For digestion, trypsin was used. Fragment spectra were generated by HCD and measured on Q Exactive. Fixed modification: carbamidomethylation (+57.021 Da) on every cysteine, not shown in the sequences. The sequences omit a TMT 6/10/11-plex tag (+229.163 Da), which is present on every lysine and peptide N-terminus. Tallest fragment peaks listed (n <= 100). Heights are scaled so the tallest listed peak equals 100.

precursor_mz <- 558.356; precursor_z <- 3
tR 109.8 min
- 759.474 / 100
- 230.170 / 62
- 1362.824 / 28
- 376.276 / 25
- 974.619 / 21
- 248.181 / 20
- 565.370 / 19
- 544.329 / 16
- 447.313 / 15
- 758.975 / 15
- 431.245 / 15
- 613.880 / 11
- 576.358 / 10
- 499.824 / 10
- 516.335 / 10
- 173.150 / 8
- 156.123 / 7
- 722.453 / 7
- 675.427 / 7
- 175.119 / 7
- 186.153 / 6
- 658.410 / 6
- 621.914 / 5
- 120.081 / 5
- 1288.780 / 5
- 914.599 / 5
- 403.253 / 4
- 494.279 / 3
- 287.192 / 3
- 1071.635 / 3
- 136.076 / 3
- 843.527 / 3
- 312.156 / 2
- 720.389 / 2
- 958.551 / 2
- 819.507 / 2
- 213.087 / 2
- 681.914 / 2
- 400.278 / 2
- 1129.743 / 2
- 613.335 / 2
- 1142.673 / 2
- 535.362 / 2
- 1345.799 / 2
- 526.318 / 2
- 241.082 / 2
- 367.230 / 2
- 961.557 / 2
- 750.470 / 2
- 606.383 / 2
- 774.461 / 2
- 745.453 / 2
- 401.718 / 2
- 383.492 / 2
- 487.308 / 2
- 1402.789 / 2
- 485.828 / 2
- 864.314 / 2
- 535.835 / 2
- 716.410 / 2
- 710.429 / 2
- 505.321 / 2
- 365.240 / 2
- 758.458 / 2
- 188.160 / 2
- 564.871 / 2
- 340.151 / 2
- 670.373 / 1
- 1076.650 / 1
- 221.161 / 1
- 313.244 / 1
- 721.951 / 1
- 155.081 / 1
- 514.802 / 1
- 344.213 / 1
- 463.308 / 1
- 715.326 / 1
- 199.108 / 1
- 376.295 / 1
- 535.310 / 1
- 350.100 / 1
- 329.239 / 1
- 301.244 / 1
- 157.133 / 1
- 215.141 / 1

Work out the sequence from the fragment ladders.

The 3+ precursor ion, m/z 558.356, has neutral mass 1672.046 Da.

From a start of water plus a proton (19.018), the y ions read from the C-terminal end:
y1 376.276: +357.258 = K(+229.16)
y2 447.313: +71.037 = A
y3 576.358: +129.045 = E
y4 675.427: +99.069 = V
y6 1129.743: +454.316 = a gap consistent with K(+229.16) + P
Gap between the last y ion and the whole peptide (MH+): 543.31 = a gap consistent with Q + W, after taking off the terminal +229.16

b ladder from the N-terminus, baseline proton = 1.007:
b1 287.192: +286.185 = G with the terminal +229.16
b2 344.213: +57.021 = G
b3 431.245: +87.032 = S
b4 544.329: +113.084 = L/I

These singly charged ions give only part of the sequence: GGSL(454.316 Da)VEAK. Read L as L or I.

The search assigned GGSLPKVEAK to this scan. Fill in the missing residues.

454.316 Da is PK[+229.1629], whose residues add up to 454.311.
Calculated mass 1672.049 Da; observed 1672.046 Da.

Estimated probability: 99%
Explained peaks:
- intact tag, 230.170
- y1, 376.276
- y6++, 565.370
- b4, 544.329
- y2, 447.313
- b3, 431.245
- b8++, 613.880
- y3, 576.358
- b6++, 499.824
- a4, 516.335
- y4, 675.427
- y7++, 621.914
- a3, 403.253
- b1, 287.192
- y6, 1129.743
- b4-H2O, 526.318
- b2, 344.213